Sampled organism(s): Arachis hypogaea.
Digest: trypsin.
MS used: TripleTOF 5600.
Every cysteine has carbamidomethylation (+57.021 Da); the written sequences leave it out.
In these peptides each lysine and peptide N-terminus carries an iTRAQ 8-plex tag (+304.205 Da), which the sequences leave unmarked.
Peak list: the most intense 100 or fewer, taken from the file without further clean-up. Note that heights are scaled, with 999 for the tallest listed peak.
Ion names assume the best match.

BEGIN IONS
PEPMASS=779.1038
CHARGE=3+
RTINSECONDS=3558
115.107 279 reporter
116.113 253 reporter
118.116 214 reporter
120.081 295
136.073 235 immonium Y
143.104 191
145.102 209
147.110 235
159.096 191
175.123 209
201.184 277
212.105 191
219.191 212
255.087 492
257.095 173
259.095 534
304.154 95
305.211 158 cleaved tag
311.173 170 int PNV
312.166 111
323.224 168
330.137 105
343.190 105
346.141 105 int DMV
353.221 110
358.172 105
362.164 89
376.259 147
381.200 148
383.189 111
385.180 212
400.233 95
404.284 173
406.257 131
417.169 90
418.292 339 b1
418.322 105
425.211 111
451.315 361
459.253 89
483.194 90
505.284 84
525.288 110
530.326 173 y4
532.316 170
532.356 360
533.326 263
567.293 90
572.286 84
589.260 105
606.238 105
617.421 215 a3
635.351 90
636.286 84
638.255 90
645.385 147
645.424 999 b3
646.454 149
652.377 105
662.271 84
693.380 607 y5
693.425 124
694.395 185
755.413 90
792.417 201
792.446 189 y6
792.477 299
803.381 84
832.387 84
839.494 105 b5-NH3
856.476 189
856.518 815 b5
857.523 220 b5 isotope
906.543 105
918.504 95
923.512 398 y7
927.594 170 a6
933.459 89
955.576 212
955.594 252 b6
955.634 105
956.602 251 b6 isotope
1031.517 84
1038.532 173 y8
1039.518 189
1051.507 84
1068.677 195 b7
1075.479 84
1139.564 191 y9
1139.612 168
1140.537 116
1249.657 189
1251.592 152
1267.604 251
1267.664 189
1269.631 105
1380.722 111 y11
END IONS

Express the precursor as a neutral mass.
2334.290 Da, calculated as (m/z − 1.00728) × 3.

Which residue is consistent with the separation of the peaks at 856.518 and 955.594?
The spacing of 99.076 matches valine (V), whose residue mass is 99.068.

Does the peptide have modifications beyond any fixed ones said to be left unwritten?
None.

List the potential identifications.
1. LNLPNVLQTDMVYELLR (confidence 99%)

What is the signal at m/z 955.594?
m/z 955.594 is labelled b6, which refers to the first 6 residues (LNLPNV), charge 1+.

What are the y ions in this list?
y4, y5, y6, y7, y8, y9 and y11.

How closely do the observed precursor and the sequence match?
The calculated m/z comes out at 779.1047, for an error of -1.2 ppm.